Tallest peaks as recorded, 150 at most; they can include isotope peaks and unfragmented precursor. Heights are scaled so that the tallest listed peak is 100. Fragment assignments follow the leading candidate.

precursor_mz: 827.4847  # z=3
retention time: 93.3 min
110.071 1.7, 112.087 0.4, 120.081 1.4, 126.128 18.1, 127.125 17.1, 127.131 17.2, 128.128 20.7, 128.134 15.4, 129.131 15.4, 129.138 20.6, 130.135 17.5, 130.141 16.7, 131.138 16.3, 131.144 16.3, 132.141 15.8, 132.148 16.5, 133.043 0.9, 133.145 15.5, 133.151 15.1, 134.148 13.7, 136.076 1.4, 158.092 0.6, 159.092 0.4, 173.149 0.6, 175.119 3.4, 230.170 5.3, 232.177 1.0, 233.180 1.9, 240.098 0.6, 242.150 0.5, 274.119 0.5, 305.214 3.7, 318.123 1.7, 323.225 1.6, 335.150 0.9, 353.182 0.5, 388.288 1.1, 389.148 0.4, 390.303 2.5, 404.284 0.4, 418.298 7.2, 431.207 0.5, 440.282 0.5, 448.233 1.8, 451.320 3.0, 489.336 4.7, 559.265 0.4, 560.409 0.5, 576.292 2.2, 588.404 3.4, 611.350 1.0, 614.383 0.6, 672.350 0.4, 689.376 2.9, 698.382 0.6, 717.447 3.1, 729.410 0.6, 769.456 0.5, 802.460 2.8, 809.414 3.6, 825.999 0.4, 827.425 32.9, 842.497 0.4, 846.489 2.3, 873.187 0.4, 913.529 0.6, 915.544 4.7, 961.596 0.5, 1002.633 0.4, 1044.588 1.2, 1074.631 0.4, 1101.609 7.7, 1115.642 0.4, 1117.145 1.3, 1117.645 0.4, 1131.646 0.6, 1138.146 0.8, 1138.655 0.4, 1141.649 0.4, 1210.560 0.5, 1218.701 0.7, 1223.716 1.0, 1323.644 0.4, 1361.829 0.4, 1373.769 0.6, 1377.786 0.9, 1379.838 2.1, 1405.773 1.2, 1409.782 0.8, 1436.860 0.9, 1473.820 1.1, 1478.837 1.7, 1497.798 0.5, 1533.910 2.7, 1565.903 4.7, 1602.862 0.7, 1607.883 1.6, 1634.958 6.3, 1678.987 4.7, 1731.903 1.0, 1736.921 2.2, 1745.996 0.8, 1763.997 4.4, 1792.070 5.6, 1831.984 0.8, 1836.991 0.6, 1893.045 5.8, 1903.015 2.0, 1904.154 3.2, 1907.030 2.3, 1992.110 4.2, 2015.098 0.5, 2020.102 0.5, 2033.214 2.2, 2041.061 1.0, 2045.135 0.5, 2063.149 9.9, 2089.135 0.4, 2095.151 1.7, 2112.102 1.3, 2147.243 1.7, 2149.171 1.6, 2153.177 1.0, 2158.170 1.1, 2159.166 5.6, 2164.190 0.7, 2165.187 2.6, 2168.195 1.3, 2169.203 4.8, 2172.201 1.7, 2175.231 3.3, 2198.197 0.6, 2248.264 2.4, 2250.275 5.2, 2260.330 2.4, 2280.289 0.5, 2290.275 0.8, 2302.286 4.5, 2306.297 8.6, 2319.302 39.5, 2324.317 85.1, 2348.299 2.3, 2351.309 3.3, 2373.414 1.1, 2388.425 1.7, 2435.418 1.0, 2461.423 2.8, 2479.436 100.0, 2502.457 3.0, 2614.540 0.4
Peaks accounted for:
175.119 y1
335.150 y2
448.233 y3
576.292 y4
689.376 y5
802.460 y6
915.544 y7
1044.588 y8
1101.609 y9
1533.910 y10
1634.958 y11
1763.997 y12
1893.045 y13
1992.110 y14
2063.149 y15
418.298 b1
489.336 b2
588.404 b3
717.447 b4
846.489 b5
1379.838 b7
1436.860 b8
1565.903 b9
1678.987 b10
1792.070 b11
2033.214 b13
158.092 y1-NH3
318.123 y2-NH3
431.207 y3-NH3
559.265 y4-NH3
672.350 y5-NH3
1745.996 y12-H2O
2045.135 y15-H2O
1361.829 b7-H2O
390.303 a1
560.409 a3
112.087 imm. R-NH3
133.043 imm. C(cam)
305.214 cleaved tag
126.128 reporter
127.125 reporter
127.131 reporter
128.128 reporter
128.134 reporter
129.131 reporter
129.138 reporter
130.135 reporter
130.141 reporter
131.138 reporter
131.144 reporter
132.141 reporter
132.148 reporter
133.145 reporter
133.151 reporter
134.148 reporter
Best hit: [+304.2071]-LAVEETK[+304.2071]GELLLQLC[+57.0215]R (secure)
PTMs: a TMTpro tag on the N-terminus, a TMTpro tag on K7 and carbamidomethylation on C15
Molecular formula: C97[13C]14H192N24[15N]4O32S
Monoisotopic mass: 2479.4329 Da
Precursor mass error: -0.3 ppm
Share of listed intensity explained: 50%
Bond coverage: 15 of 15
Organism: Rattus norvegicus
Precursor neutral mass: 2479.432 Da

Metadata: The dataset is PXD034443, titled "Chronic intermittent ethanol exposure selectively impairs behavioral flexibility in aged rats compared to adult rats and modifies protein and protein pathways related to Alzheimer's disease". The biological source of the sample is Rattus norvegicus. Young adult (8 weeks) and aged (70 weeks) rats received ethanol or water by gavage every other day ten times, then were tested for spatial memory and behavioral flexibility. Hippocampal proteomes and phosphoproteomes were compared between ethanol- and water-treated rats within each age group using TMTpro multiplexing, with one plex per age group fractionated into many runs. Sample details: material: hippocampus; time: young adult (8 weeks old at start); tmt mix: ethanol gavage and water gavage rats; fraction: 9. Proteolysis: trypsin. For these measurements the instrument was Q Exactive HF.